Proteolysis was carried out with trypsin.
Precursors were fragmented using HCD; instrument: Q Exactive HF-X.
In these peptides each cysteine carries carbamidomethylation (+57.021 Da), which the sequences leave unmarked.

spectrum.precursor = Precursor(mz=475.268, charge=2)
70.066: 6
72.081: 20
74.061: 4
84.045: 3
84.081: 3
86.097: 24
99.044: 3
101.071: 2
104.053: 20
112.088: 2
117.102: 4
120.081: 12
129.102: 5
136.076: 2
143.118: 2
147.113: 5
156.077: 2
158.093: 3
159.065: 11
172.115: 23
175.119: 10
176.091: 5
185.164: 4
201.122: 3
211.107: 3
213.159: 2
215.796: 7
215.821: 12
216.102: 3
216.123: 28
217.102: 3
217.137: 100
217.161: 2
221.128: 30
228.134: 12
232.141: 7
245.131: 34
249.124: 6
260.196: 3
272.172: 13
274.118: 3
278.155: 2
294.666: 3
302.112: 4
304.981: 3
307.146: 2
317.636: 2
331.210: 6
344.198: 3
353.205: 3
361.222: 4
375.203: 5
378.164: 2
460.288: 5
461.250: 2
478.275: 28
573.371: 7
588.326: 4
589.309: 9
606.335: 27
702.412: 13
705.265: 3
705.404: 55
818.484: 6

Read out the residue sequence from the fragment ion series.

Charge 2+ and m/z 475.268 put the neutral mass of the precursor at 948.521 Da.

y series, read from the C-terminus, starting from water plus a proton (19.018):
y1 175.119: +156.101 = R
y2 232.141: +57.022 = G
y3 331.210: +99.069 = V
y4 478.275: +147.065 = F
y5 606.335: +128.060 = Q
y6 705.404: +99.069 = V
y7 818.484: +113.080 = L/I
End of the y ladder to MH+: 131.04 = M

The b-ion series, read from the N-terminus, with a start of 1.007 (one proton):
b2 245.131: +244.124 = a gap, perhaps F + P, or L/I + M
b3 344.198: +99.067 = V

The peptide matched here is MIVQFVGR; its mass is calculated as 948.522 Da. The mass differences alone cannot distinguish L from I.

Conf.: 99%
Fragment annotation:
72.081 immonium V
84.045 immonium Q-17
86.097 immonium L/I
101.071 immonium Q
104.053 immonium M
120.081 immonium F
158.093 y1-17
175.119 y1
185.164 int IV-28
213.159 int IV
217.137 a2
228.134 int VQ
232.141 y2
245.131 b2
331.210 y3
344.198 b3
353.205 y6^2+
375.203 int VQF
461.250 y4-17
478.275 y4
589.309 y5-17
606.335 y5
705.404 y6
818.484 y7